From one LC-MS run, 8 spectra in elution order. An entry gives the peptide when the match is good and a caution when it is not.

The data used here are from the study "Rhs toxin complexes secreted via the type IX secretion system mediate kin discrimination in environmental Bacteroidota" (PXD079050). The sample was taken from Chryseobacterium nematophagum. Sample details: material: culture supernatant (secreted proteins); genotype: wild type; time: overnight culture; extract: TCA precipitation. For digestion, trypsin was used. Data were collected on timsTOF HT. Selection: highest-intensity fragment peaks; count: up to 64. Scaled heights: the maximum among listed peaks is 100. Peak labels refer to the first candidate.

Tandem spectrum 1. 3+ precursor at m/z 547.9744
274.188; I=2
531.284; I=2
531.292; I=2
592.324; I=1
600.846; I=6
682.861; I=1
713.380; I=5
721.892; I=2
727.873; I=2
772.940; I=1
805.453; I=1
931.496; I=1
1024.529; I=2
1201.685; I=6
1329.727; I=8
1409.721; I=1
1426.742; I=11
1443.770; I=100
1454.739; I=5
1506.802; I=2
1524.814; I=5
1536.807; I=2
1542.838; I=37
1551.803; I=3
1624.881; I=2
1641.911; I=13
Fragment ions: y2 +VR = 274.188; y4 +QE = 531.292; y8 = 931.496; y10(2+) +IR = 600.846; y11 +Q(deam) = 1329.727; y12 +N = 1443.770; y13 +V = 1542.838; y12-NH3 = 1426.742; y12-H2O(2+) = 713.380; precursor = 1641.911
Suggested sequence: VVNQ(deam)IRGTNKQEVR (probable)
Formula: C68H120N24O23
Precursor mass error: +3.4 ppm
Explained intensity: 83%
Organism: Chryseobacterium nematophagum

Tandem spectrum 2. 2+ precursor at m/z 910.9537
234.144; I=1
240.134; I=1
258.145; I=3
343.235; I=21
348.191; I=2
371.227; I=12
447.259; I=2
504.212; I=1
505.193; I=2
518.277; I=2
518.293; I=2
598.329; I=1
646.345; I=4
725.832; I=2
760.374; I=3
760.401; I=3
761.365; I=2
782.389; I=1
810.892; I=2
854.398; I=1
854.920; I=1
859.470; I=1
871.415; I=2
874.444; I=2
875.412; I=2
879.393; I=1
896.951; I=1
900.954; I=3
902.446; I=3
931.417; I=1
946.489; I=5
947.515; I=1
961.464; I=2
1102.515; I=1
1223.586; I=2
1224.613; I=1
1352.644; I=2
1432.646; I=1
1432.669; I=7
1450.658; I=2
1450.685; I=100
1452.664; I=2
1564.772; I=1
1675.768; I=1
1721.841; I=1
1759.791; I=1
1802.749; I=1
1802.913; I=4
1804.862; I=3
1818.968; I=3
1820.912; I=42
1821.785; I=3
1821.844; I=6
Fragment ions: none
Suggested sequence: unknown

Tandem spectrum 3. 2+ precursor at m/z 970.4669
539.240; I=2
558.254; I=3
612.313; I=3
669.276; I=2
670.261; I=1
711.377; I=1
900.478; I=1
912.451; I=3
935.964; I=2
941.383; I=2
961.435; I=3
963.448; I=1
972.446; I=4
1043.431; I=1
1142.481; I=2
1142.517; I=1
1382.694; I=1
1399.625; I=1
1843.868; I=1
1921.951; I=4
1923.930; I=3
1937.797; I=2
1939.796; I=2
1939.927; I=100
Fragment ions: y5 = 612.313; y6 +V = 711.377; y8 +NS = 912.451; y12 = 1382.694; b5 = 558.254; b10 = 1142.517; precursor = 1939.927
Suggested sequence: EKNAN(deam)GNWLNSVPNPER (favoured); or EKN(deam)ANGNWLNSVPNPER (outside chance)
The site of the modification is ambiguous.
Organism: Chryseobacterium nematophagum

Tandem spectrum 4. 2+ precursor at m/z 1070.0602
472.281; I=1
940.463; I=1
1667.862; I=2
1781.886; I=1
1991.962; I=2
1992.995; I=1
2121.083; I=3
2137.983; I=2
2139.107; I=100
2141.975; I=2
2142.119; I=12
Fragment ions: y4 = 472.281; y15 = 1667.862; b17(2+) = 940.463; b18 +I = 1992.995; precursor = 2139.107
Suggested sequence: VKEN(deam)SNFTAELAAKYPDIK (outside chance); or VKENSNFTAELAAKYPDIK isolated at M+1 (outside chance)
A deamidated peptide is hard to tell from a heavier isotope of the unmodified one.

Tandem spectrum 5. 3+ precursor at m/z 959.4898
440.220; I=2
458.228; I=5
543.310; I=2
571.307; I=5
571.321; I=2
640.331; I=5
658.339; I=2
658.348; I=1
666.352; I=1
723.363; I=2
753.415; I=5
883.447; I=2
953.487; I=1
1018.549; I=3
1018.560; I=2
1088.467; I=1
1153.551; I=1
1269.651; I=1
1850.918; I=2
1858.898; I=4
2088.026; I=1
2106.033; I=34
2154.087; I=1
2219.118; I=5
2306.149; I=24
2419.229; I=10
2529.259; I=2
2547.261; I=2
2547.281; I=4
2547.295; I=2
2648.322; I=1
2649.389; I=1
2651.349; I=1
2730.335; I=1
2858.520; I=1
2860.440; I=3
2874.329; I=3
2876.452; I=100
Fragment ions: y6 = 666.352; y7 +G = 723.363; y10 +PVV = 1018.560; y18 = 1850.918; y21 +PGT = 2106.033; y22 +I = 2219.118; y23 +S = 2306.149; y24 +I = 2419.229; y25 +Q = 2547.281; y26 +T = 2648.322; y26(3+) = 883.447; b4 = 458.228; b5 +I = 571.307; b6 +S = 658.339; b18 = 1858.898; b21 +PVV = 2154.087; b27 = 2730.335; y21-H2O = 2088.026; y25-H2O = 2529.259; b4-H2O = 440.220; b6-H2O = 640.331; b7-H2O = 753.415; precursor-H2O(3+) = 953.487; precursor = 2876.452
Suggested sequence: N(deam)ITQISIPGTHDSGALHDPVVGPSYTAK (favoured); or NITQ(deam)ISIPGTHDSGALHDPVVGPSYTAK (outside chance)
The site of the modification is ambiguous.

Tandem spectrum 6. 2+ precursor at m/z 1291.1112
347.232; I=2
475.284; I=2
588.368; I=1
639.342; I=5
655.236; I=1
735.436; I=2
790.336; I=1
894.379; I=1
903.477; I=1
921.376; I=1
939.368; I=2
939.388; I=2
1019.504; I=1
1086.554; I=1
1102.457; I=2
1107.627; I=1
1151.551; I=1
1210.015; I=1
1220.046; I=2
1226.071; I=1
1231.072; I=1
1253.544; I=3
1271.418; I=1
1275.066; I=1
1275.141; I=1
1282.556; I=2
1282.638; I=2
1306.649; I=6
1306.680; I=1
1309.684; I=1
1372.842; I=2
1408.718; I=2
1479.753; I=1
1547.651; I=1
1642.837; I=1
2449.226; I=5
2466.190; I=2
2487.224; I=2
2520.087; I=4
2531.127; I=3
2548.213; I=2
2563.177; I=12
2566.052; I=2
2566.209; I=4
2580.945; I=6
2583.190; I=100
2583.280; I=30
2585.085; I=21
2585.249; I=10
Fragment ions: y3 +ISK = 347.232; y4 +Q = 475.284; y5 +L = 588.368; y6 +F = 735.436; y13 = 1408.718; y14 +A = 1479.753; y15 +Y = 1642.837; b6 = 655.236; b9 +GNI = 939.388; b10 +Y = 1102.457; b15 = 1547.651; b9-H2O = 921.376
Suggested sequence: MSTGYDGNIYATSN(deam)AGNQFLQISK (outside chance); or MSTGYDGNIYATSNAGNQ(deam)FLQISK (outside chance); or MSTGYDGNIYATSNAGN(deam)QFLQISK (outside chance)
The site of the modification is ambiguous.

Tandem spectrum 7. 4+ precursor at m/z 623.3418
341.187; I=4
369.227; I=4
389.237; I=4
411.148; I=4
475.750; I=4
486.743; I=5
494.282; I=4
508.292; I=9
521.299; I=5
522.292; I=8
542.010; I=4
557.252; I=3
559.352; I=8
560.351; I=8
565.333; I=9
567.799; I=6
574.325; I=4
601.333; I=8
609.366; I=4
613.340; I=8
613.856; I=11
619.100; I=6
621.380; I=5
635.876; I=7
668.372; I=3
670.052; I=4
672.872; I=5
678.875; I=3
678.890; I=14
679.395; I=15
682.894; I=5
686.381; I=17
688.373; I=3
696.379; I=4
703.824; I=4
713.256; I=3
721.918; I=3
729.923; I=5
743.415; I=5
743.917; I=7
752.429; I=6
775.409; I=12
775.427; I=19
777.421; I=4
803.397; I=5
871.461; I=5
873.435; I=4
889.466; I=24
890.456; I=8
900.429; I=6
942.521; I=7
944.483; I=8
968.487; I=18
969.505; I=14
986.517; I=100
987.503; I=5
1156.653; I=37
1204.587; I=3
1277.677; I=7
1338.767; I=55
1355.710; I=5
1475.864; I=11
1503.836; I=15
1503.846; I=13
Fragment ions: y3 +LEK = 389.237; y5 +GI = 559.352; y7 +SE = 775.427; y8 +N = 889.466; y9 +P = 986.517; b10(2+) = 522.292; b11 +I = 1156.653; b13(2+) +IS = 678.890; b14 +F = 1503.846; b14(2+) = 752.429; b17(3+) +PNS = 601.333; y8-H2O = 871.461; y9-NH3 = 969.505; b13-H2O = 1338.767; b14-H2O(2+) = 743.415; b14-NH3(2+) = 743.917; y5 13C = 560.351; b13(2+) 13C = 679.395
Suggested sequence: KLAASEKSEVIISFPNSEGILEK isolated at M+1 (probable)
Formula: C111H185N27O37
Explained intensity: 55%

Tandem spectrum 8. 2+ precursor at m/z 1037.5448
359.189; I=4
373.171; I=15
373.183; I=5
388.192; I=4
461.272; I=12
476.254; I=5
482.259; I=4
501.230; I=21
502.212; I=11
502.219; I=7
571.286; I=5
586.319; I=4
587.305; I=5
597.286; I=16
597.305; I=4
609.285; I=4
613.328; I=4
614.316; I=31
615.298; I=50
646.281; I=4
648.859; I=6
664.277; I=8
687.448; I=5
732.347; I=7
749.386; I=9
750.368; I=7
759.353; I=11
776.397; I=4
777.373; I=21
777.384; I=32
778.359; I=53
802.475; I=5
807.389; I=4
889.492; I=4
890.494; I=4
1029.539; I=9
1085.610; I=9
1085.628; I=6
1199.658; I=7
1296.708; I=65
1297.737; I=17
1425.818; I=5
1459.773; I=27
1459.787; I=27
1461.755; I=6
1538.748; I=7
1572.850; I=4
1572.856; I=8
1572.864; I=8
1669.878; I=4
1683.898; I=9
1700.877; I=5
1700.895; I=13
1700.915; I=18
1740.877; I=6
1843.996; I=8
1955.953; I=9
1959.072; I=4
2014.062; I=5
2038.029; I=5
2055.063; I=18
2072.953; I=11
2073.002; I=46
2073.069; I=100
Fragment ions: y4 = 461.272; y6 +IL = 687.448; y7 +D = 802.475; y8 +S = 889.492; y10 +PV = 1085.628; y11 +N = 1199.658; y12 +P = 1296.708; y12(2+) = 648.859; y13 +Y = 1459.773; y14 +I = 1572.864; y15 +Q = 1700.915; b4 = 373.171; b5 +Q = 501.230; b6 +I = 614.316; b7 +Y = 777.373; y15-NH3 = 1683.898; b6-NH3 = 597.286; b7-H2O = 759.353; a6 = 586.319; a7 = 749.386; y8 13C = 890.494
Suggested sequence: N(deam)SGIQIYPNPVSDILNVTK isolated at M+1 (probable)
Formula: C92H149N23O31
Explained intensity: 35%